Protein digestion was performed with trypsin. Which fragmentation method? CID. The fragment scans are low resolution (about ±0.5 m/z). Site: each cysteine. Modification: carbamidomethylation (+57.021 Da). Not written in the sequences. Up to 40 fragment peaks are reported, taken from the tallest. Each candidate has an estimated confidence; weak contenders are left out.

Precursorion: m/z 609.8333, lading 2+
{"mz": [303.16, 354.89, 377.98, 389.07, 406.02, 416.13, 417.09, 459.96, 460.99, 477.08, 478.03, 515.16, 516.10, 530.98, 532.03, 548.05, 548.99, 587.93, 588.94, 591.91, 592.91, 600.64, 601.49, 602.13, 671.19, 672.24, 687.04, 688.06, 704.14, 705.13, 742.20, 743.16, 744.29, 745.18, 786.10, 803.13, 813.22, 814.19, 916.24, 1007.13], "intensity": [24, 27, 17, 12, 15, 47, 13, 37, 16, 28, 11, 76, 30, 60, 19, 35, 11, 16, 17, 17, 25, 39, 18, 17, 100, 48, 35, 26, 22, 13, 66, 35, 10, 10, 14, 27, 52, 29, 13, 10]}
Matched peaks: y2 303.16, a4 377.98, b4-NH3 389.07, b4 406.02, y3 416.13, y3 M+1 417.09, b5-NH3 459.96, b5-NH3 M+1 460.99, b5 477.08, b5 M+1 478.03, y4 515.16, y4 M+1 516.10, b6 548.05, b6 M+1 548.99, b7-NH3 587.93, p-H2O²⁺ 600.64, y6 671.19, y6 M+1 672.24, b8 704.14, y7 742.20, y7 M+1 743.16, b9-NH3 786.10, b9 803.13, y8 813.22, y8 M+1 814.19, b10 916.24
Possible sequences: {"AGNYAAGVVIQR": "confident, 99%"}
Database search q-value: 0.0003 | Precursor neutral mass: 1217.652 Da | Order taken from the database: A1-Y4, G7-V8, Q11-R12